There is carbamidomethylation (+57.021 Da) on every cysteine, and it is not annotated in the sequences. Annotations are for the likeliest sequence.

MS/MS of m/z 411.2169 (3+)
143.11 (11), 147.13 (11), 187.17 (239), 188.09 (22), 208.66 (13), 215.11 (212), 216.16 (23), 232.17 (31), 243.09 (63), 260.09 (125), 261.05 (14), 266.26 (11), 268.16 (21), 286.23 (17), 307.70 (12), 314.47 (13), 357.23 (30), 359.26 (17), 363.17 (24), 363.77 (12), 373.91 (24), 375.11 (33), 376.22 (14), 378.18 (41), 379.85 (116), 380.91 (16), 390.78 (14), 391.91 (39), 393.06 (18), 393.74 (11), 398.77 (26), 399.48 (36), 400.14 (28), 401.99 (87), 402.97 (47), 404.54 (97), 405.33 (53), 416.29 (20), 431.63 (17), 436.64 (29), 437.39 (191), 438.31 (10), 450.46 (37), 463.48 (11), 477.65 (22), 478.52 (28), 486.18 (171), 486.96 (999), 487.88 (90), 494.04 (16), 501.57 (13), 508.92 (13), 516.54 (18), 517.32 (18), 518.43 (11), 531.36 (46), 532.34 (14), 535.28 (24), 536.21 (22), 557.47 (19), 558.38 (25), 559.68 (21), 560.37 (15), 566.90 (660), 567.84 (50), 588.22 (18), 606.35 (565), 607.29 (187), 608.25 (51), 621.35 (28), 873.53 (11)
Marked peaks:
m/z 232.17: a2
m/z 260.09: b2
m/z 379.85: y7^2
m/z 416.29: y3
m/z 437.39: y8^2
m/z 486.96: y9^2
m/z 566.90: y10^2
What it could be:
* VCVN(+0.98)GGIDIRK	highly likely
Modified residues: deamidation on N4 | Formula: C51H90N16O17S | Calculated mass: 1230.6391 Da | Error: -8.3 ppm | Explained intensity: 42% | Backbone bonds with an ion: 5 of 10 | From protein: GH16 domain-containing protein (CHLRE_02g115950v5, A0A2K3E3A1) | Taxon: Chlamydomonas reinhardtii

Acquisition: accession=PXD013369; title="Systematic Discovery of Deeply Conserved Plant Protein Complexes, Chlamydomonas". Species sampled: Chlamydomonas reinhardtii. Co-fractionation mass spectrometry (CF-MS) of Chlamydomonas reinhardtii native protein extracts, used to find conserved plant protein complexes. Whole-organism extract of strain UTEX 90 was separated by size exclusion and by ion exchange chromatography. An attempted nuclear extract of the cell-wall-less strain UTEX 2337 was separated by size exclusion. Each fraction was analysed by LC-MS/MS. The sample: run type: fraction series; strain: UTEX 2337 (cell wall-less); material: whole cells; extract: nuclear extract (CelLytic PN kit); method: size exclusion fractionation (BioSep-SEC-s4000), Orbitrap Fusion; fraction: 34. Cleaved with trypsin. Fragment tolerance: 0.5 m/z.